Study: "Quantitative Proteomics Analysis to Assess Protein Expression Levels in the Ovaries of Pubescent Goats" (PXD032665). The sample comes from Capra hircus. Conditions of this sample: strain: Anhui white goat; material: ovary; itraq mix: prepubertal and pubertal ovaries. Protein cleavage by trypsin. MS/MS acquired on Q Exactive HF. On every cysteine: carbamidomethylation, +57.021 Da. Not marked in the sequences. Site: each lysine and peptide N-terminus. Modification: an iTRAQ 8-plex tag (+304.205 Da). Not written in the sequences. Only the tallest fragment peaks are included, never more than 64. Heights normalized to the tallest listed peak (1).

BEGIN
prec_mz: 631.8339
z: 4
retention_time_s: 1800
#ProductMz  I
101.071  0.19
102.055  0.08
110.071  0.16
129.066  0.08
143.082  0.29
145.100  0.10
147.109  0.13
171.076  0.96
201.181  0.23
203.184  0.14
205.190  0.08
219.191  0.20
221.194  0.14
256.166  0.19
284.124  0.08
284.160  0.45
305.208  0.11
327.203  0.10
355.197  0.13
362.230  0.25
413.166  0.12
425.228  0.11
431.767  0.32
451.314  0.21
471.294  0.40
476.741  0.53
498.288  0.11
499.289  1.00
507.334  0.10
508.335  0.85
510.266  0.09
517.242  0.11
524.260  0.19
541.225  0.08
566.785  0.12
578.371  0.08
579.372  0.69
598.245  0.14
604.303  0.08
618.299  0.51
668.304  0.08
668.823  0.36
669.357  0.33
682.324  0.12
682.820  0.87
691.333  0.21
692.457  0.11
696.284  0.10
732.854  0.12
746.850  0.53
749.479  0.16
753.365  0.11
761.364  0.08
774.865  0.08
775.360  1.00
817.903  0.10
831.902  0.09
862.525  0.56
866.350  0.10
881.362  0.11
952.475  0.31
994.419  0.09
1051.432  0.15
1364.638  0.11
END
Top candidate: GHP(ox)GP(ox)P(ox)GP(ox)P(ox)GEQGLP(ox)GLAGK (0.75)
Precursor neutral mass: 2523.306 Da
What each peak is: 101.07: imm. Q, 102.06: imm. E, 110.07: imm. H, 129.07: int AG, 143.08: int P(ox)G-CO, 171.08: int P(ox)G, 284.12: int P(ox)GP(ox), 284.16: int GLP(ox), 355.20: int P(ox)GLA, 362.23: b1, 413.17: int P(ox)P(ox)GE, 431.77: y6(2+), 451.31: y1, 471.29: a2, 476.74: b7(2+), 499.29: b2, 508.34: y2, 524.26: b8-H2O(2+), 541.23: int P(ox)P(ox)GEQ, 579.37: y3, 598.25: int P(ox)P(ox)GEQG, 618.30: b10(2+), 669.36: b4, 682.82: b11(2+), 692.46: y4, 746.85: b12(2+), 749.48: y5, 775.36: b13(2+), 831.90: b14(2+), 862.53: y6, 952.48: b7, 1364.64: b11